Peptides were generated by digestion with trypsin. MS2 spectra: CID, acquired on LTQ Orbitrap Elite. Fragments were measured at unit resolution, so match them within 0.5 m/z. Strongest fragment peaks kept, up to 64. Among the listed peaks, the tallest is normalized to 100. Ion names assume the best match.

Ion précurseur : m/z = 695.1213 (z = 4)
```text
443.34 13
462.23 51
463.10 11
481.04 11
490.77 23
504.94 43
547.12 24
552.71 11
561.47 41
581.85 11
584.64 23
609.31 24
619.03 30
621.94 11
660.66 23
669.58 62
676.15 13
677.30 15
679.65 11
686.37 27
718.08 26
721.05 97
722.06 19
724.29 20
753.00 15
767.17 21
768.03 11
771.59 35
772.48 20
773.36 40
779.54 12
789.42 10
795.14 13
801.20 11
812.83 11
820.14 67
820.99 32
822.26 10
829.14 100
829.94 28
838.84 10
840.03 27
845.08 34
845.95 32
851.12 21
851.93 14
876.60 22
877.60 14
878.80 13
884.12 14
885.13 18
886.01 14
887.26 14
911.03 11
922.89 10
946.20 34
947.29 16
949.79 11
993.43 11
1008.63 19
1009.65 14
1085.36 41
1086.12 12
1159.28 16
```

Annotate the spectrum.
462.23 y4, 609.31 y5 +F, 724.29 y6 +D, 721.05 y12(2+), 771.59 y13(2+) +T, 829.14 y14(2+) +D, 443.34 b4, 1008.63 b9, 504.94 b9(2+), 561.47 b10(2+) +L, 619.03 b11(2+) +D, 669.58 b12(2+) +T, 718.08 b13(2+) +P, 946.20 b17(2+), 1085.36 b19(2+) +YD, 463.10 y4 isotope, 1009.65 b9 isotope

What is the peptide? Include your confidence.
LLDTPIKNLLDTPVKTQYDFPSCR
How sure: near certain
Other possibilities: nothing close